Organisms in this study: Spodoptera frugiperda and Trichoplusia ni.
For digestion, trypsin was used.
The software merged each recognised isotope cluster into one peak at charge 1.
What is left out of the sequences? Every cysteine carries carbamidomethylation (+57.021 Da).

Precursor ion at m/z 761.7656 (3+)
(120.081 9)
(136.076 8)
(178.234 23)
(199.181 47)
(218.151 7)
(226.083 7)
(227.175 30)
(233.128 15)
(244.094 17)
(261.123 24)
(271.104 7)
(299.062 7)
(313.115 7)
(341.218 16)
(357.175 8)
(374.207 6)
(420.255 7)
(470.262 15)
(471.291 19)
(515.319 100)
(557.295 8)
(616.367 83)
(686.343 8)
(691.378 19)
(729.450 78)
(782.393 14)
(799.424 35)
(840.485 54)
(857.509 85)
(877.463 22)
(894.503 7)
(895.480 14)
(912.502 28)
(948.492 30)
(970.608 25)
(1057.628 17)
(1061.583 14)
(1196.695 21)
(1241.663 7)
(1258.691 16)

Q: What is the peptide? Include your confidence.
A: LLNESIELLSNSLQITPSLAK [high]

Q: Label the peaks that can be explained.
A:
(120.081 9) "unknown"
(136.076 8) "unknown"
(178.234 23) "unknown"
(199.181 47) "a2"
(218.151 7) "y2"
(226.083 7) "internal NE-H2O"
(227.175 30) "b2"
(233.128 15) "unknown"
(244.094 17) "internal NE"
(261.123 24) "unknown"
(271.104 7) "unknown"
(299.062 7) "unknown"
(313.115 7) "unknown"
(341.218 16) "b3"
(357.175 8) "internal LNE"
(374.207 6) "unknown"
(420.255 7) "y8-H2O 2+"
(470.262 15) "b4"
(471.291 19) "unknown"
(515.319 100) "y5"
(557.295 8) "b5"
(616.367 83) "y6"
(686.343 8) "unknown"
(691.378 19) "unknown"
(729.450 78) "y7"
(782.393 14) "b7-NH3"
(799.424 35) "b7"
(840.485 54) "y8-NH3"
(857.509 85) "y8"
(877.463 22) "unknown"
(894.503 7) "b8-H2O"
(895.480 14) "b8-NH3"
(912.502 28) "b8"
(948.492 30) "unknown"
(970.608 25) "y9"
(1057.628 17) "y10"
(1061.583 14) "unknown"
(1196.695 21) "unknown"
(1241.663 7) "y12-NH3"
(1258.691 16) "y12"

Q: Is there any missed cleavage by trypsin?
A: No, none.

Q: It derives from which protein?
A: RBR-type E3 ubiquitin transferase (LOC118270334, A0A9R0D6L6, Spodoptera frugiperda), residues 83 to 103; number of other genes with the same peptide: 1.